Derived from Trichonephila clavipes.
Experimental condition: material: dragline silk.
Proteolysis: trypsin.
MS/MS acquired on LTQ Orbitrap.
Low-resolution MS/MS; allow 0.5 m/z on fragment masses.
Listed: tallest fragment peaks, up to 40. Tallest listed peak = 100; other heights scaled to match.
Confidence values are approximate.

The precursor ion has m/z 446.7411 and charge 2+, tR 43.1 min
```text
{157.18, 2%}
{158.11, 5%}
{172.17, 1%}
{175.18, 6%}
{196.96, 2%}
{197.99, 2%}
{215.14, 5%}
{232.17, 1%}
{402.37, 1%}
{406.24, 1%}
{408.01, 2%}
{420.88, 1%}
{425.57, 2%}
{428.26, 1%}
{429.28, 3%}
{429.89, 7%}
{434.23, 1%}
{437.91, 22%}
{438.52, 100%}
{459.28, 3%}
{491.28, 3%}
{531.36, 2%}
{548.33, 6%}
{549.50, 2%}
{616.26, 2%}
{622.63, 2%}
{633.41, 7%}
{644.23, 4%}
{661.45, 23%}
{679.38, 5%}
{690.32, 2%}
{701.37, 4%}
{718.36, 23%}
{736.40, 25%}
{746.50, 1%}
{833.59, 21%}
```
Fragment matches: 175.18 y1, 232.17 y2, 459.28 y5, 679.38 y7, 736.40 y8, 434.23 b4, 491.28 b5, 548.33 b6, 661.45 b7, 718.36 b8, 157.18 y1-18, 158.11 y1-17, 215.14 y2-17, 701.37 b8-17, 633.41 a7, 690.32 a8, 437.91 precursor-18(2+), 549.50 b6 isotope
Shortlist:
* RGGYGGLGR - low
* RGGYGGIGR - low
The sequence fits with Ile and with Leu.